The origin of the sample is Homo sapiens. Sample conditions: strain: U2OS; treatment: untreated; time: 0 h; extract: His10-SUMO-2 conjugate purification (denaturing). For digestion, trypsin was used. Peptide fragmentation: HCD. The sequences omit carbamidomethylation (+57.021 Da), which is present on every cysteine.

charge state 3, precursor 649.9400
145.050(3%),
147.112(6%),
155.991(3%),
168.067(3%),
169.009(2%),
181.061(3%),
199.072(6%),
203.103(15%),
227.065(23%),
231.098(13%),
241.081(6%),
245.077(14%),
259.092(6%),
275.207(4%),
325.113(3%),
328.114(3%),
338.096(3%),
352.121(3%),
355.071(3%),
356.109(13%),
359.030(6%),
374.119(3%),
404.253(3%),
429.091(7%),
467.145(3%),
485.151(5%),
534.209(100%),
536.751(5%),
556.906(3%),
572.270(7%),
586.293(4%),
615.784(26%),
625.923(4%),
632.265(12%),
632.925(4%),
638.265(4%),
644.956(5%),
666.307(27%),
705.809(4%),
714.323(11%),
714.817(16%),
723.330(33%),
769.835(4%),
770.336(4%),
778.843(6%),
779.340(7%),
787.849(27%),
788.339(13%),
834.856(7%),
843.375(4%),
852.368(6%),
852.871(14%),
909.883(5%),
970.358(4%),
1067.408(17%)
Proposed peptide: EDEENTSAADHSEEEKK (confident)
Modified residues: none | Explained intensity: 51% | Protein: Transcription factor E2-alpha (TCF3, P15923) | Observed mass: 1946.798 Da
Fragment assignments:
y13(2+): 723.330
y12(2+): 666.307
y14(2+): 787.849
y11(2+): 615.784
b2-H2O: 227.065
y13-NH3(2+): 714.817
b2: 245.077
b3-H2O: 356.109
int EE-CO: 231.098
y13-H2O(2+): 714.323
y14-NH3(2+): 779.340
y10(2+): 572.270
y1: 147.112
y15(2+): 852.368
y14-H2O(2+): 778.843
int EE-H2O: 241.081
int EE: 259.092
y16(2+): 909.883
y9(2+): 536.751
b4-H2O: 485.151
y2: 275.207
y15-H2O(2+): 843.375
b3: 374.119
y3: 404.253